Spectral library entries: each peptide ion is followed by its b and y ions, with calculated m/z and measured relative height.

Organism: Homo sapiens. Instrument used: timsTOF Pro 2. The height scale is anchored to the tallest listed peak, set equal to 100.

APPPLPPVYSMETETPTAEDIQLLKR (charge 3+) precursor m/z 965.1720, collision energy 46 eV
- (266.150 39) b3
- (476.287 18) b5
- (543.319 33) y9++
- (573.340 30) b6
- (642.370 86) y11++
- (692.893 73) y12++
- (769.461 43) b8
- (807.938 7) y14++
- (885.552 35) y7
- (932.524 38) b9
- (1014.594 49) y8
- (1085.631 47) y9
- (1150.597 39) b11
- (1161.088 100) y20++
- (1186.679 42) y10
- (1209.615 64) y21++
- (1279.639 65) b12
- (1283.732 7) y11
- (1314.683 69) y23++
- (1363.209 26) y24++
- (1384.779 7) y12
- (1610.777 26) b15

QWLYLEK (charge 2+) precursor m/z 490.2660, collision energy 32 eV
- (276.155 29) y2
- (315.145 28) b2
- (389.239 34) y3
- (428.229 22) b3
- (552.303 64) y4
- (591.293 29) b4
- (665.387 100) y5
- (833.419 20) b6
- (851.466 17) y6

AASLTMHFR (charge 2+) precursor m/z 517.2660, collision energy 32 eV
- (230.114 67) b3
- (322.187 36) y2
- (444.245 15) b5
- (459.246 19) y3
- (590.287 59) y4
- (691.334 62) y5
- (804.419 100) y6
- (859.413 52) b8
- (891.451 60) y7
- (962.488 18) y8

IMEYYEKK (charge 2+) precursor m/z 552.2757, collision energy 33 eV
- (404.250 35) y3
- (567.314 22) y4
- (730.377 52) y5
- (859.420 40) y6
- (990.460 100) y7